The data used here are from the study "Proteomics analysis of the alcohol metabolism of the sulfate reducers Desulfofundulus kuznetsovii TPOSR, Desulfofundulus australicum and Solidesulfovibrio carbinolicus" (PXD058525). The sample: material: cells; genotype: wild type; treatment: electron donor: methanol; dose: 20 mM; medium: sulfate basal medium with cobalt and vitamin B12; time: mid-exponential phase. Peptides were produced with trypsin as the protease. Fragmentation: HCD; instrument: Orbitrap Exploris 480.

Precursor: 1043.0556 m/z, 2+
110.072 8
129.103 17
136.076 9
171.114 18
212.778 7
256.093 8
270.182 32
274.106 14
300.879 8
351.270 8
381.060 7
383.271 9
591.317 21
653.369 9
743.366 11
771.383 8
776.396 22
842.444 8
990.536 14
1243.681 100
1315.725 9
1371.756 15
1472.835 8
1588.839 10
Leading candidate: AVVIDDTGAPGVTIANPEAFK
Confidence: 0.90
Mods: none | Chemical formula: C93H149N23O31 | Monoisotopic mass: 2084.0790 Da | Precursor mass error: +8.5 ppm | Bonds covered: 9 of 20 | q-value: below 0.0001
Annotation: 129.103 = y1-H2O, 171.114 = b2, 256.093 = DTG-H2O internal, 270.182 = b3, 274.106 = DTG internal, 383.271 = b4, 591.317 = y5, 771.383 = b8, 776.396 = y7, 842.444 = b9, 990.536 = y9, 1243.681 = y12, 1371.756 = y14